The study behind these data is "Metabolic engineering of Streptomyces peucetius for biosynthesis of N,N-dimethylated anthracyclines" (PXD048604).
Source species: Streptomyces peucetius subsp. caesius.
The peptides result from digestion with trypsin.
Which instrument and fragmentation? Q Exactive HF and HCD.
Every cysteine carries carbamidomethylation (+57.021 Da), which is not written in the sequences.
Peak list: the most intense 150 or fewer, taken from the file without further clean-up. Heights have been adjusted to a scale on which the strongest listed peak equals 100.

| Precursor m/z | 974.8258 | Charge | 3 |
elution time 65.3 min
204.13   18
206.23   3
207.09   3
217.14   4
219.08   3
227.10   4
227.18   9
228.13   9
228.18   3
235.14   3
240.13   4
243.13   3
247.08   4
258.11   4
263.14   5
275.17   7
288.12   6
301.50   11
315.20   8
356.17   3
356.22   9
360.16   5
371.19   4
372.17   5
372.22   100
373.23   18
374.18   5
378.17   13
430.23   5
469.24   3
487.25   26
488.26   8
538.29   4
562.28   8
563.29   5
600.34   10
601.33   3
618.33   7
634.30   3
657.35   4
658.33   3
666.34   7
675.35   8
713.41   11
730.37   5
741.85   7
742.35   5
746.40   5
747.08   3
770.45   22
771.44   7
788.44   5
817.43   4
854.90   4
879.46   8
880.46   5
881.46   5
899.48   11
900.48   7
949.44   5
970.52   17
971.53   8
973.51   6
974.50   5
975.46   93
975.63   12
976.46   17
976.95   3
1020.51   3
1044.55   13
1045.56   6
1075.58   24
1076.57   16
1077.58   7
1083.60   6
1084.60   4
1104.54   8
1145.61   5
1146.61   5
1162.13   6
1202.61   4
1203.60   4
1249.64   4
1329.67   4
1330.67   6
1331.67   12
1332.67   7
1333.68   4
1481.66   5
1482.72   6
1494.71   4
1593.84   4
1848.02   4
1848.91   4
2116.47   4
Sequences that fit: none found
Observed mass: 2921.456 Da